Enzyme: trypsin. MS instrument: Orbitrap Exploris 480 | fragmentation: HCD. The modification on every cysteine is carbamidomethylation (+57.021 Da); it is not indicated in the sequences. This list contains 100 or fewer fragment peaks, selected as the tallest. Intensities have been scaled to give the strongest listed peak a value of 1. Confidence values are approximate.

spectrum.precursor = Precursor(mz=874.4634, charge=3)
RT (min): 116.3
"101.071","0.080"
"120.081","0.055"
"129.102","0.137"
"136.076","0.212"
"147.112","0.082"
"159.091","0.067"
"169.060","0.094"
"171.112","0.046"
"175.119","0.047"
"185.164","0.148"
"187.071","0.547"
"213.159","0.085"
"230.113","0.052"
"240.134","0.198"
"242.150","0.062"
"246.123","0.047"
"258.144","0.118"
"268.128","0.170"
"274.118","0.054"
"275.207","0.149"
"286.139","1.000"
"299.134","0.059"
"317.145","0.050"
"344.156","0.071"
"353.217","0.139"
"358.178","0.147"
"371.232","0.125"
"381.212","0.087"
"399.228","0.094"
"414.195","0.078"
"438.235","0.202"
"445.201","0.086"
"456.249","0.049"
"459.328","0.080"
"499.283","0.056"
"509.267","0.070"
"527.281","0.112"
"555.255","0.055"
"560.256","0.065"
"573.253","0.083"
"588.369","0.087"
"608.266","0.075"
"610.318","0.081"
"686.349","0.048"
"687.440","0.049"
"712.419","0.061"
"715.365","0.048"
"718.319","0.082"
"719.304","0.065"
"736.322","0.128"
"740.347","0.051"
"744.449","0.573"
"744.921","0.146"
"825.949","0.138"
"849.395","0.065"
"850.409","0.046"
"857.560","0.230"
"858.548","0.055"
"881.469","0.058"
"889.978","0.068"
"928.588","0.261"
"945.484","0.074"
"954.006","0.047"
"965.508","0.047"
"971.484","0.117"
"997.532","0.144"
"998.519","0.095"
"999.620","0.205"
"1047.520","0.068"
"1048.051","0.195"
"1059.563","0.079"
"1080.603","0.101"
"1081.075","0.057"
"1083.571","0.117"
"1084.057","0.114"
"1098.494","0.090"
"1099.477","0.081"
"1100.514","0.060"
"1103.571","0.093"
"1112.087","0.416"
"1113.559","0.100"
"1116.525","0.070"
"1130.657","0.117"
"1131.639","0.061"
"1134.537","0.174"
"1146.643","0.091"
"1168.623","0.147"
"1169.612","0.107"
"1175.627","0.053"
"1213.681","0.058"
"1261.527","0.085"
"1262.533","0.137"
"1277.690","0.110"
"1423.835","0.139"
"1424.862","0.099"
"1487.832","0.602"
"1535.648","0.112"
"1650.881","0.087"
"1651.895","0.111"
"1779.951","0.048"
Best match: EGVIGATSQQYPLM[Oxidation]MAALGVEAIKK
Assignment confidence: 75%
Next best: EGVIGATSQQYPLMM[Oxidation]AALGVEAIKK - 25%
The fragments leave the site open.
Fragment ions (best match):
286.139 b3
1487.832 y14
744.449 y7
187.071 b2
1112.087 y21(2+)
928.588 y9
857.560 y8
136.076 imm(Y)
999.620 y10
438.235 b5-H2O
1048.051 y19(2+)
1134.537 b11
268.128 b3-H2O
275.207 y2
185.164 int VI-CO
358.178 int PLM[Oxidation]
1168.623 y22(2+)
997.532 y18(2+)
1423.835 y14-CH4SO
825.949 y15(2+)
129.102 y1-H2O
258.144 a3
1130.657 y11
1083.571 y20(2+)
971.484 b10
527.281 b6
1651.895 y15 M+1
1277.690 y12
169.060 b2-H2O
399.228 b4
1103.571 y21-NH3(2+)
381.212 b4-H2O
588.369 y5
1650.881 y15
445.201 int TSQQ
213.159 int VI
147.112 y1
610.318 b7-H2O
459.328 y4
101.071 imm(Q)
945.484 y17-NH3(2+)
344.156 int SQQ
509.267 b6-H2O
1116.525 b11-H2O
889.978 y16(2+)
560.256 int PLM[Oxidation]MA
242.150 int IGA
299.134 int TSQ-H2O
881.469 y16-NH3(2+)
499.283 a6
230.113 int GAT
317.145 int TSQ
687.440 y6
456.249 b5
715.365 b8
954.006 y17(2+)
171.112 int IG